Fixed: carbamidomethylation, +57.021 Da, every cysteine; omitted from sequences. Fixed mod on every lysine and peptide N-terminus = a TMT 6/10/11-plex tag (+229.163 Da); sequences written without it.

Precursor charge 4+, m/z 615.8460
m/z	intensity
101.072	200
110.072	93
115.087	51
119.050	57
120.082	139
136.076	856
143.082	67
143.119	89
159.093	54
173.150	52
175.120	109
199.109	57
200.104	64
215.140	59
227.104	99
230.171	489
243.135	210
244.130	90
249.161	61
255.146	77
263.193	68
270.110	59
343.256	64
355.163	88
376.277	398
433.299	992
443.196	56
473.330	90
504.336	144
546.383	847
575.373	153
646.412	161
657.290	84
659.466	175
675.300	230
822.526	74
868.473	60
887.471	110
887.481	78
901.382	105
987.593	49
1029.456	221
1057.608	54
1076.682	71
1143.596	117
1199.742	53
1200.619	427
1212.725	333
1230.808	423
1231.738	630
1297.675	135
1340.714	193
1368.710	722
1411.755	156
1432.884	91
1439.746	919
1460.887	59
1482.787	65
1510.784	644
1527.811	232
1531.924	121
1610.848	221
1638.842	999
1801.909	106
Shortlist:
- TIGRDDQQGPAAAQYIIGK (99%)
Theoretical neutral mass: 2459.3538 Da; Precursor mass error: +0.4 ppm; Bonds covered: 12 of 18; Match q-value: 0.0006; Organism: Cupriavidus necator; Residues whose order the peaks leave open: T1-D6
Annotation:
y1 +K: 376.28
y2 +G: 433.30
y3 +I: 546.38
y4 +I: 659.47
y5 +Y: 822.53
b6: 887.48
b8 +QQ: 1143.60
b9 +G: 1200.62
b10 +P: 1297.68
b11 +A: 1368.71
b12 +A: 1439.75
b13 +A: 1510.78
b14 +Q: 1638.84
b15 +Y: 1801.91
a3: 473.33
a11: 1340.71
a12: 1411.76
a13: 1482.79
a14: 1610.85
AA-CO internal: 115.09
AA internal: 143.08
AQ internal: 200.10
Q immonium: 101.07
Y immonium: 136.08
intact tag: 230.17

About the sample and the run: The sample derives from Cupriavidus necator H16. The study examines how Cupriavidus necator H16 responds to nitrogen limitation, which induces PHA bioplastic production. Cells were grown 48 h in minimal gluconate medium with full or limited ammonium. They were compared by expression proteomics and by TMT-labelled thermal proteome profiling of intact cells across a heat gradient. Experimental condition: strain: H16; material: cells. The enzyme used for digestion was trypsin. The peptides were measured on Q Exactive. Charge deconvolution was applied to those fragments whose charge was readable.